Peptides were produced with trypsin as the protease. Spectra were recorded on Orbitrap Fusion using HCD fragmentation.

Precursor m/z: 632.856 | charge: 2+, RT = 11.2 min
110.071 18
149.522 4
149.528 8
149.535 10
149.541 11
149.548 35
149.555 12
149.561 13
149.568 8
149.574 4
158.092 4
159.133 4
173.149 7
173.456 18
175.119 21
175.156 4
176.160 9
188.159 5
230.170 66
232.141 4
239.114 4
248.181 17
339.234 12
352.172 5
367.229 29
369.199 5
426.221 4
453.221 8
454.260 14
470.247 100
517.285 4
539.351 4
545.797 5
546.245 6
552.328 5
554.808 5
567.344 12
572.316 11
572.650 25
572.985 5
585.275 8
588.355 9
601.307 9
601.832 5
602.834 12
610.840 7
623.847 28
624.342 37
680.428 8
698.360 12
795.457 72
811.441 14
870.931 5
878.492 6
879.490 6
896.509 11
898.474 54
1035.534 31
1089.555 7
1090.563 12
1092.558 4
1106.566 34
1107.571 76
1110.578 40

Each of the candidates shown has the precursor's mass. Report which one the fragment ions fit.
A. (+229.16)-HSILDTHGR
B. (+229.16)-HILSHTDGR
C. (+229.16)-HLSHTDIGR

A fits best. The b and y ions that match come to 16 for A, 9 for B and 9 for C.

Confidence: fairly confident
Fragment matches: 175.119 is y1; 232.141 is y2; 369.199 is y3; 470.247 is y4; 585.275 is y5; 698.360 is y6; 811.441 is y7; 898.474 is y8; 367.229 is b1; 454.260 is b2; 567.344 is b3; 680.428 is b4; 795.457 is b5; 896.509 is b6; 517.285 is b7²⁺; 545.797 is b8²⁺; 158.092 is y1-NH3; 352.172 is y3-NH3; 453.221 is y4-NH3; 878.492 is b6-H2O; 339.234 is a1; 539.351 is a3; 623.847 is precursor-H2O²⁺; 624.342 is precursor-NH3²⁺; 239.114 is int(TH); 110.071 is imm H; 230.170 is cleaved tag; 879.490 is b6-H2O 13C